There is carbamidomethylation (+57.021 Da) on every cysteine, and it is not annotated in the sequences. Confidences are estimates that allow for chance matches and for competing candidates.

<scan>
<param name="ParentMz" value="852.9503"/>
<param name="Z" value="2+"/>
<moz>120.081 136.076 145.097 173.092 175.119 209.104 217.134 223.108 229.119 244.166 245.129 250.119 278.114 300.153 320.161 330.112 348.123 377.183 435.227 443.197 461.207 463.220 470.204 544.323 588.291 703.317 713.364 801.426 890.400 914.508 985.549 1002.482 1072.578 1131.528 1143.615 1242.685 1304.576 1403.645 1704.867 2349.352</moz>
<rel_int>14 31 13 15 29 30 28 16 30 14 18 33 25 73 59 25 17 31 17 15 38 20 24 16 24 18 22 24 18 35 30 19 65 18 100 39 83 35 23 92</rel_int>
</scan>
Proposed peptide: VEAYVASALQEGAQLR [high, 99%]
Calculated monoisotopic mass: 1703.8842 Da; Intensity explained: 40%; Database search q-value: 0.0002; Organism: Streptomyces rimosus
Matched peaks: Imm-Y = 136.076 | y1 = 175.119 | b2 = 229.119 | b3 = 300.153 | a4 = 435.227 | b4 = 463.220 | y5 = 544.323 | y7 = 801.426 | y8 = 914.508 | y9 = 985.549 | y10 = 1072.578 | y11 = 1143.615 | y12 = 1242.685

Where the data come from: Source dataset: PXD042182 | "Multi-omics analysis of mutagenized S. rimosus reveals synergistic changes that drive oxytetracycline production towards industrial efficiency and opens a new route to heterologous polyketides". The specimen is from Streptomyces rimosus subsp. rimosus. Experimental condition: material: cells. Proteins were cut into peptides with trypsin. Analysis was carried out on Q Exactive HF. Multiply charged fragments may be listed at their singly charged m/z, since the data were charge-deconvoluted.